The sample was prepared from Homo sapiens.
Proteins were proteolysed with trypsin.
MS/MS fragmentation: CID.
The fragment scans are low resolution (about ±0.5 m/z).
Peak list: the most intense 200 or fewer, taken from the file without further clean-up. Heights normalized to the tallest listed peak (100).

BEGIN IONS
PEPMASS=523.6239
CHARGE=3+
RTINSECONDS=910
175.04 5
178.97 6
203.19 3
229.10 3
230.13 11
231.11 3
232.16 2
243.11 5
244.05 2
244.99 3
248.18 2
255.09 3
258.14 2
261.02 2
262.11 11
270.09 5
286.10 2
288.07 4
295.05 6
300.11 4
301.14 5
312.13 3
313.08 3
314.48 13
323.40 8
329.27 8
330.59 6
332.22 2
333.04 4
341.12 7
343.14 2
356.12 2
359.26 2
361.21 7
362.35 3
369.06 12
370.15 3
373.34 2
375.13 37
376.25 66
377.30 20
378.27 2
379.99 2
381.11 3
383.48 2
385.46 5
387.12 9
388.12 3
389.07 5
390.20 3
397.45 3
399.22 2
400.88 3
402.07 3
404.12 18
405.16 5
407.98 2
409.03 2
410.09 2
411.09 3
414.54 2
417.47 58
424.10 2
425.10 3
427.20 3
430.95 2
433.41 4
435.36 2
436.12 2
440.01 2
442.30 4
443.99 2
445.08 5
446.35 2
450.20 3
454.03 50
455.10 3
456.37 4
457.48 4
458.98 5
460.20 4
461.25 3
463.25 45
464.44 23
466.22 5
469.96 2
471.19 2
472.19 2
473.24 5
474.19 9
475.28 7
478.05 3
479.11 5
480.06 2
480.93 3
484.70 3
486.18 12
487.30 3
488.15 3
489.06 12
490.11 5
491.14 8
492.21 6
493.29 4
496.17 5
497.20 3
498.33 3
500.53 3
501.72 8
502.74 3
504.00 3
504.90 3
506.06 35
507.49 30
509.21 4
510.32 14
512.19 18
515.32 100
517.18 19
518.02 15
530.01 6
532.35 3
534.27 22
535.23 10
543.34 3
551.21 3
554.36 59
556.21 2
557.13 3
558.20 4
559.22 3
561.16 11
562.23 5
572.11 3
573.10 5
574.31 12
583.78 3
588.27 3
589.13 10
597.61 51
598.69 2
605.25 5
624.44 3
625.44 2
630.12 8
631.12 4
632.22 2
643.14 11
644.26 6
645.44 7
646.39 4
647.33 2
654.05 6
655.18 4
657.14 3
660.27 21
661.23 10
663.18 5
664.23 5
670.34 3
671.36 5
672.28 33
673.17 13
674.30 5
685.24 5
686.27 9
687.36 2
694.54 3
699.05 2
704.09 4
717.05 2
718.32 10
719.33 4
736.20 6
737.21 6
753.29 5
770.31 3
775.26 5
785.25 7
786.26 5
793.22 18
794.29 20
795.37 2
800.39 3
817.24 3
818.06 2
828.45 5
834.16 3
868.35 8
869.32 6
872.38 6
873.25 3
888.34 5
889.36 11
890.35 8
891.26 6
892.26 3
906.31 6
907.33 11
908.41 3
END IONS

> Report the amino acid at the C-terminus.
K = lysine.

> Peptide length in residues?
The peptide is 10 residues long.

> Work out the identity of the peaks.
376.25: y1 +K[+229.1629], 463.25: y2 +S, 534.27: y3 +A, 417.47: y6^2+ +GLE, 474.19: y7^2+ +L, 589.13: y9^2+ +DD, 793.22: b5, 454.03: b6^2+ +L, 597.61: b9^2+ +EAS, 718.32: b4-H2O, 377.30: y1 13C, 535.23: y3 13C, 719.33: b4-H2O 13C

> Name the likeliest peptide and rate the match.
{"[+229.1629]-YDDLGLEASK[+229.1629]": 0.99}

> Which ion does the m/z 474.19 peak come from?
That's y7^2+ at m/z 474.19, in other words the last 7 residues (LGLEASK), charge 2+.